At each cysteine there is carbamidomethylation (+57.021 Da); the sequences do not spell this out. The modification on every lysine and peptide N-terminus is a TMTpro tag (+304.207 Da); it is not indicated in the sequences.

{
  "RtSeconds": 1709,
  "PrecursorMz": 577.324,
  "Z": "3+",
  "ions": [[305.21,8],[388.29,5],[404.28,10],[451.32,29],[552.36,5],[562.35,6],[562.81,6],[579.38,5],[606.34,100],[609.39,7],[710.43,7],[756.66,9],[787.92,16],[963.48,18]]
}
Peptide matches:
* VSDEREGTTK [98%]
Matched intensity: 71%; Bonds covered: 5 of 9; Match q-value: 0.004; Taxon: Homo sapiens; Precursor neutral mass: 1728.950 Da; Residues the ladder does not order: S2-D3, E4-E6, G7-T8
Identified fragments: 606.34 b3, 451.32 y1, 404.28 b1, 305.21 cleaved tag, 710.43 y4, 562.81 y7²⁺, 552.36 y2

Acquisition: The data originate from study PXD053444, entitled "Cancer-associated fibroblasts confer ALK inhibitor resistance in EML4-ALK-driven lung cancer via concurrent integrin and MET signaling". Species: Homo sapiens. Conditions of this sample: run type: fraction series; extract: whole proteome (no phospho-enrichment); tmt channels: vehicle (DMSO) or ALK inhibitor (AL1), monoculture or coculture with fibroblasts, 4 replicates each; fraction: 09. Cleaved with trypsin. Recorded on Q Exactive.